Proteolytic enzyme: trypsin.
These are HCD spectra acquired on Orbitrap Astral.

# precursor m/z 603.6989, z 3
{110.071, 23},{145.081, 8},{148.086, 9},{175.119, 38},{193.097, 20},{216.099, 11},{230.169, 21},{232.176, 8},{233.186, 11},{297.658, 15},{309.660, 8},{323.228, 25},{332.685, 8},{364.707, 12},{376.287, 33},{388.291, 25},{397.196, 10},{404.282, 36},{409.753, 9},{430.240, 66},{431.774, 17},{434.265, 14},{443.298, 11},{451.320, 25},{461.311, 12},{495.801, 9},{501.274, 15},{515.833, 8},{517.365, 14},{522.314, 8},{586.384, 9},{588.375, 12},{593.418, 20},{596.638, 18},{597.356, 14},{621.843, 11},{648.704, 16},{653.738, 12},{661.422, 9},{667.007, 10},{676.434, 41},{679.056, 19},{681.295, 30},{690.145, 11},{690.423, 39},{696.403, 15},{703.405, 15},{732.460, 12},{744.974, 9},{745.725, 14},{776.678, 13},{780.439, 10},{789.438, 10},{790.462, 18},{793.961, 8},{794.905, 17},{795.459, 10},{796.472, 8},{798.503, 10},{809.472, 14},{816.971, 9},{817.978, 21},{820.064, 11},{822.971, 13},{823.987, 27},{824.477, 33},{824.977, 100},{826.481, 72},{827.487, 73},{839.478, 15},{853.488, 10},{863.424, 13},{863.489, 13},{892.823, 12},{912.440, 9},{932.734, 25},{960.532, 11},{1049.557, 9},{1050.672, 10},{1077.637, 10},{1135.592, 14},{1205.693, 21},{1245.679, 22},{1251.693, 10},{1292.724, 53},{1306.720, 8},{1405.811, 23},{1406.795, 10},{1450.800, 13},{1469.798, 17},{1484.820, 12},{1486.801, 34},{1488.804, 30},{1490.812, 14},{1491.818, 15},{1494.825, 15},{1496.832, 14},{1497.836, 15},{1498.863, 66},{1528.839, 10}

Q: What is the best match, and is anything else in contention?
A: (tmtpro)-VLSGASQK(tmtpro)PASR
P(correct): 99%

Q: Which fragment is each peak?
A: 175.119 y1; 216.099 internal SGA; 376.287 a1; 404.282 b1; 430.240 y4; 431.774 y5++; 495.801 y6++; 517.365 b2; 586.384 b3-H2O; 661.422 b4; 690.423 b8++; 703.405 y11++; 732.460 b5; 809.472 b11-NH3++; 817.978 b11++; 1077.637 y7; 1205.693 y9; 1292.724 y10; 1405.811 y11

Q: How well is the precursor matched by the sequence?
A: The computed m/z is 603.6995; the error is therefore -0.9 ppm.

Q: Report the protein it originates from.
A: Pyruvate dehydrogenase E1 component subunit alpha, somatic form, mitochondrial (PDHA1, P08559), residues 11 to 22.

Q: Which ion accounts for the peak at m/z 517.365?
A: You are looking at b2 at m/z 517.365, which corresponds to the first 2 residues (VL), charge 1+.